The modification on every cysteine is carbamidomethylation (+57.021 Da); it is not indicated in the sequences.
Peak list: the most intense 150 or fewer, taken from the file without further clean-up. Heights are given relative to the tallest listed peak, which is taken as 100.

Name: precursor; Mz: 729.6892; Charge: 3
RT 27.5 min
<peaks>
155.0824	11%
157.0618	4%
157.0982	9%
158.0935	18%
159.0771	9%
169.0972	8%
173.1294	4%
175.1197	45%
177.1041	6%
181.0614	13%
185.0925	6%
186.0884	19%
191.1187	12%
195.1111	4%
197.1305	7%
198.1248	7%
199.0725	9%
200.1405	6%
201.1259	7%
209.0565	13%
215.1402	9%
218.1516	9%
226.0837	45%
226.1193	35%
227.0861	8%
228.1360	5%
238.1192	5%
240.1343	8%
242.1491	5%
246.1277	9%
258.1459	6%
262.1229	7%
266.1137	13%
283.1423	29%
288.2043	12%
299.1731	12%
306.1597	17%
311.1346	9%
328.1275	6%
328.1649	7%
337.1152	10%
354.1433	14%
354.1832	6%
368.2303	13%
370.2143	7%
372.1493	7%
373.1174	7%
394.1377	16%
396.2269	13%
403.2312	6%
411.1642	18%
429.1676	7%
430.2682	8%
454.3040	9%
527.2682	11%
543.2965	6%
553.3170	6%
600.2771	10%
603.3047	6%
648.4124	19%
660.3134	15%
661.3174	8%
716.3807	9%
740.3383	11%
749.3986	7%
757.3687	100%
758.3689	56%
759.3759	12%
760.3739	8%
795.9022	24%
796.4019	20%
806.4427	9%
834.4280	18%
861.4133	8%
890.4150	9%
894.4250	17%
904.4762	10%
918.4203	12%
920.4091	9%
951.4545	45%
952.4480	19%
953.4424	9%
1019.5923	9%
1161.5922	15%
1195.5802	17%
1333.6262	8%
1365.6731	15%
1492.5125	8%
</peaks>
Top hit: ENQGPAPQGLMIGHPPQEMR 99%
PTMs: none
Precursor mass error: +4.4 ppm
Intensity explained: 53%
Bond coverage: 11 of 19
Source protein: pre-mRNA 3' end processing protein WDR33 (Wdr33, Q8K4P0)
Protein positions: 786-805
Measured neutral mass: 2186.046 Da
Fragment annotation: y1-NH3 = 158.0935 | y1 = 175.1197 | b2-H2O = 226.0837 | int(GPA) = 226.1193 | b2-H2O 13C = 227.0861 | int(QGP) = 283.1423 | int(QGL) = 299.1731 | y2 = 306.1597 | b3-H2O = 354.1433 | b3 = 372.1493 | int(PQGL) = 396.2269 | b4-H2O = 411.1642 | b4 = 429.1676 | int(PQGLM) = 527.2682 | y5 = 660.3134 | y5 13C = 661.3174 | y6-NH3 = 740.3383 | y6 = 757.3687 | y6 13C = 758.3689 | y6 13C2 = 759.3759 | y6 13C3 = 760.3739 | y14 2+ = 795.9022 | y14 2+ 13C = 796.4019 | y7 = 894.4250 | y8 = 951.4545 | y10 = 1195.5802 | y12 = 1365.6731

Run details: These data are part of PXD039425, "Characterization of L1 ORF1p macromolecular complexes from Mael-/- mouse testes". The sample is from Mus musculus. Experimental condition: strain: C57BL/6; material: testis extract; genotype: Mael knockout; time: 3 months of age; treatment: anti-ORF1p immunoprecipitation; rnase treatment: none. Enzyme: trypsin. How were the spectra acquired? On Q Exactive, using HCD.